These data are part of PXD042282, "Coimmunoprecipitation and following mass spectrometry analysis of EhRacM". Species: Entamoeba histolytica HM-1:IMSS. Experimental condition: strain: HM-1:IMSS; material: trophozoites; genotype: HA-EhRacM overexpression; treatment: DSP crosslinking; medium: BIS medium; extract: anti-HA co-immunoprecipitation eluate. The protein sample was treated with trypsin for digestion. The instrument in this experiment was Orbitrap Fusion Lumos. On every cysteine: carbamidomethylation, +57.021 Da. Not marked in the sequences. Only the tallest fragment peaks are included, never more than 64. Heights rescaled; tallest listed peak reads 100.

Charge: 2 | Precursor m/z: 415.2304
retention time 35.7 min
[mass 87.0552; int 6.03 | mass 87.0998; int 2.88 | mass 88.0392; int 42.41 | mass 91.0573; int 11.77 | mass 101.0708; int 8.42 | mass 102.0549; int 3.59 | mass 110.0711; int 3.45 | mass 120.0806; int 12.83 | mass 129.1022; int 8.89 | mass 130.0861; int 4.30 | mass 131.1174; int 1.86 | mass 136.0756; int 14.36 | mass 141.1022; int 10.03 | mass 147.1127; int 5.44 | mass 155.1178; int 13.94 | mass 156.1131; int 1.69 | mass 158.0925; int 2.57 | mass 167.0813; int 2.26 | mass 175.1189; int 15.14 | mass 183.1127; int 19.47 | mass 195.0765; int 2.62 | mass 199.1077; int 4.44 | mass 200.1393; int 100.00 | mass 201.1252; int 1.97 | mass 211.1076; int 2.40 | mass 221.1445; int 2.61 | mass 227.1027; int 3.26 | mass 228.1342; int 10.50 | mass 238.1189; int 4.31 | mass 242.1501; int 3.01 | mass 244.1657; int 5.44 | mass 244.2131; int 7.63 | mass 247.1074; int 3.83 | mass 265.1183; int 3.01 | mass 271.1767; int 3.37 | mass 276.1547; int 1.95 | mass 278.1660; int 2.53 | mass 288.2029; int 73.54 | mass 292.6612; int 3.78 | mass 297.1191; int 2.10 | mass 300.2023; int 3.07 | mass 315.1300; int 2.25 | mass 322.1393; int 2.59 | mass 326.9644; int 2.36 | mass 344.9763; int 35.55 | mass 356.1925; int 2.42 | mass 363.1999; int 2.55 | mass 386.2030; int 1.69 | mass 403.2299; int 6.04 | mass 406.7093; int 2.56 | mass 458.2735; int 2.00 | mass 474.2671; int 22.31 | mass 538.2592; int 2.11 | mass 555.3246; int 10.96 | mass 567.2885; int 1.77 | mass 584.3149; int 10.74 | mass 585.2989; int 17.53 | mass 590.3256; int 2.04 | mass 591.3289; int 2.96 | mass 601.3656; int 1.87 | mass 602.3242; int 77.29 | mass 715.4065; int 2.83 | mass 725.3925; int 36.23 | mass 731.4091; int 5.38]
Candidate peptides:
1. NIQADLR (0.99)
Modifications: none
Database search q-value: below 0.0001
From protein: Myosin heavy chain (EHI_110180, C4LU72)
Species: Entamoeba histolytica
Observed mass: 828.446 Da
Peak labels: 200.1393 a2, 602.3242 y5, 288.2029 y2, 88.0392 imm. D, 474.2671 y4, 585.2989 y5-NH3, 175.1189 y1, 584.3149 y5-H2O, 228.1342 b2, 101.0708 imm. Q, 403.2299 y3, 87.0552 a1, 292.6612 y5-H2O++, 271.1767 y2-NH3, 242.1501 internal IQ, 715.4065 y6, 158.0925 y1-NH3, 356.1925 b3, 211.1076 b2-NH3, 315.1300 internal QAD, 386.2030 y3-NH3